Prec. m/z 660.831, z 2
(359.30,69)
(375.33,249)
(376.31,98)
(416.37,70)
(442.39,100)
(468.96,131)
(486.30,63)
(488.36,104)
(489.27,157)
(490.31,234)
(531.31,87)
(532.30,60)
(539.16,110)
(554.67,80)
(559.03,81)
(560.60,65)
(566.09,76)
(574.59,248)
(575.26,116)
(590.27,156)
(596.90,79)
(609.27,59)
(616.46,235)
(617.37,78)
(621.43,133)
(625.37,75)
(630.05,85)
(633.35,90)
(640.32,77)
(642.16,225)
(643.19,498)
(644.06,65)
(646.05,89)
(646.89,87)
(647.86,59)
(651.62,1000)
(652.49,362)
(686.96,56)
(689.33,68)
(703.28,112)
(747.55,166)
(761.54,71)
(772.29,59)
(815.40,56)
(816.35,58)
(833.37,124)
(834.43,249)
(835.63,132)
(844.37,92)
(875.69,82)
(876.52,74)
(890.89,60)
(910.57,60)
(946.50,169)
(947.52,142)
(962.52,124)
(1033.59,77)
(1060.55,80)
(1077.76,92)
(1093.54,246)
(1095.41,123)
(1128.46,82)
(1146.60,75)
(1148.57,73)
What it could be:
* ATADQSMQLSLR: 99%
Molecular formula: C53H93N17O20S | Calculated monoisotopic mass: 1319.6503 Da | Intensity explained: 38% | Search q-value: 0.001 | Neutral mass: 1319.647 Da | Residues the ladder does not order: A3-D4
Marked peaks:
375.33: y3
488.36: y4
616.46: y5
747.55: y6
834.43: y7
962.52: y8
1148.57: y10
625.37: y11 2+
359.30: b4
833.37: b8
946.50: b9
1033.59: b10
1146.60: b11
1060.55: y9-NH3
815.40: b8-H2O
816.35: b8-NH3
651.62: prec-H2O 2+
617.37: y5 isotope
835.63: y7 isotope

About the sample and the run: Species listed for the study: Bathymodiolus thermophilus and Bathymodiolus azoricus. Recorded for this sample: material: gill tissue. The sample was digested using trypsin. The fragment scans are low resolution (about ±0.5 m/z).